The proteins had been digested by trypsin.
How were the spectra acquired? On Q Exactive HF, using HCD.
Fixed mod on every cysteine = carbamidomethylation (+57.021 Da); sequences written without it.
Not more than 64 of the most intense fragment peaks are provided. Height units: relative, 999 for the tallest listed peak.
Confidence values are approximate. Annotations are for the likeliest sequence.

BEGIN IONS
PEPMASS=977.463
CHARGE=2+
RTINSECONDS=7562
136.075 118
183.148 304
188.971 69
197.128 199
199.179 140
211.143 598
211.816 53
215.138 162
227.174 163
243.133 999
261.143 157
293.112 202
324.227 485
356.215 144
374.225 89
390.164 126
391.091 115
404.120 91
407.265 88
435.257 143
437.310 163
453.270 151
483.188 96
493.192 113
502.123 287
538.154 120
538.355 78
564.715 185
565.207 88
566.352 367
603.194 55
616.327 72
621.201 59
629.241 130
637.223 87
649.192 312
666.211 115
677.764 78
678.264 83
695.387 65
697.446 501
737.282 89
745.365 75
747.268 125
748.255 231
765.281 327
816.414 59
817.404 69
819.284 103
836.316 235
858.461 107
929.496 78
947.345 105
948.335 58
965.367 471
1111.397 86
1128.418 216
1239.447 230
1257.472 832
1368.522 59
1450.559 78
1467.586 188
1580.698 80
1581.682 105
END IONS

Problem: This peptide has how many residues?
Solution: 16 amino acid residues.

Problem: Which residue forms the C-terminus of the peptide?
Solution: It is leucine or isoleucine (L/I).

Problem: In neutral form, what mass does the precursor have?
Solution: The value is 1952.911 Da, the product of (m/z − 1.00728) and 2.

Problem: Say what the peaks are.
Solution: y2 +EI (261.143), y3 +L (374.225), y6 +PLL (697.446), b3 +QCD (404.120), b5 +DF (666.211), b6 +V (765.281), b7 +A (836.316), b8 +E (965.367), b9 +Y (1128.418), b10 +E (1257.472), b12 +PL (1467.586), b13 +L (1580.698), y2-H2O (243.133), y3-H2O (356.215), b4-NH3 (502.123), b5-NH3 (649.192), b6-H2O (747.268), b6-NH3 (748.255), b7-NH3 (819.284), b8-H2O (947.345), b8-NH3 (948.335), b9-NH3 (1111.397), b10-H2O (1239.447), b12-NH3 (1450.559), a6 (737.282), int(PL-CO) (183.148), int(LL-CO) (199.179), int(PL) (211.143), int(LL) (227.174), int(EY) (293.112), int(PLL) (324.227), int(YEP) (390.164), int(CDD) (391.091), int(PLLL) (437.310), int(EPLL) (453.270), int(AEYE) (493.192), int(CDDF) (538.154), int(PLLLE) (566.352), imm. Y (136.075)

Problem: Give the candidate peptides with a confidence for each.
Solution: QCDDFVAEYEPLLLEI [99%]

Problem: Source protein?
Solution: Prosaposin (Psap, Q61207, Mus musculus), residues 483 to 498.

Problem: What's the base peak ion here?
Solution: m/z 243.133 corresponds to y2-H2O, i.e. the last 2 residues (EI), charge 1+ after loss of water.